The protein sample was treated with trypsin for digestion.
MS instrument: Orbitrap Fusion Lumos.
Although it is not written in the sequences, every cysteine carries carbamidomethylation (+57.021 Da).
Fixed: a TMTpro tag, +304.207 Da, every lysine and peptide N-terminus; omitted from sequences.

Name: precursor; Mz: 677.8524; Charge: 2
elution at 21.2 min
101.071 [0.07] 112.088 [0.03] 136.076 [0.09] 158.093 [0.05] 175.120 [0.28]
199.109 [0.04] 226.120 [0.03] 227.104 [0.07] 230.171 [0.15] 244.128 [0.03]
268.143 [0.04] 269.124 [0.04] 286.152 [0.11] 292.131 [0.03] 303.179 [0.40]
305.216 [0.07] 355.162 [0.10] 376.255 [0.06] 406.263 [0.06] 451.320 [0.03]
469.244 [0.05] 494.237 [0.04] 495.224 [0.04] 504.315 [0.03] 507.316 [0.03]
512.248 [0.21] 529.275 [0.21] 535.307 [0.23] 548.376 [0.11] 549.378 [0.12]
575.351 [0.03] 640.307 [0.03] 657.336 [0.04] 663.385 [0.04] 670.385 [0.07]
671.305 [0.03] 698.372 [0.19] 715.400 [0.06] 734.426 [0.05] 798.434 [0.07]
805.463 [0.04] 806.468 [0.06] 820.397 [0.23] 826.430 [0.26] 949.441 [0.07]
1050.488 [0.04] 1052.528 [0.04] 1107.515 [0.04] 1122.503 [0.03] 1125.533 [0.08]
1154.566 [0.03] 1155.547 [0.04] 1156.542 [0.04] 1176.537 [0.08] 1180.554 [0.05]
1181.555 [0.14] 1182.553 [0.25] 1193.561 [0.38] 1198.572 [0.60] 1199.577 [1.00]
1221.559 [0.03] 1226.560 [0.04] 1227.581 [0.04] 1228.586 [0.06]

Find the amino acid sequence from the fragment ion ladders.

The precursor appears at m/z 677.8524 with charge 2+; its neutral mass is 1353.690 Da.

y-ion ladder, read starting at the C-terminus, from H2O plus a proton (19.018):
y1 175.120: +156.102 = R
y2 303.179: +128.059 = Q
y4 529.275: +226.096 = a gap (could be E + P, in either order)
y5 657.336: +128.061 = Q
y6 820.397: +163.061 = Y
y7 949.441: +129.044 = E
Beyond the last y ion, up to the whole peptide (MH+): 405.26 = T with the terminal +304.21

b series, read from the N-terminus, beginning at a proton (1.007):
b1 406.263: +405.256 = T with the terminal +304.21
b2 535.307: +129.044 = E
b3 698.372: +163.065 = Y
b4 826.430: +128.058 = Q
b6 1052.528: +226.098 = a gap (could be E + P, in either order)
Subtracting water and the last b ion from MH+: 284.16 = a gap (could be Q + R, in either order)

Combined: TEYQ<gap 226.098>QR. These steps give only the mass of each gap.

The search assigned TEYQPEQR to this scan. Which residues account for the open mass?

Gap 226.098 -> PE (226.095)
Whole peptide: calculated 1353.685 Da, measured 1353.690.

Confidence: confident
Peaks accounted for: y1 175.12, y2 303.18, y4 529.28, y5 657.34, y6 820.40, y7 949.44, b1 406.26, b2 535.31, b3 698.37, b4 826.43, b6 1052.53, y1-NH3 158.09, y2-NH3 286.15, y4-NH3 512.25, y5-NH3 640.31, a2 507.32, a4 798.43, internal-QPE 355.16, imm. Q 101.07, imm. R-NH3 112.09, imm. Y 136.08, whole tag 305.22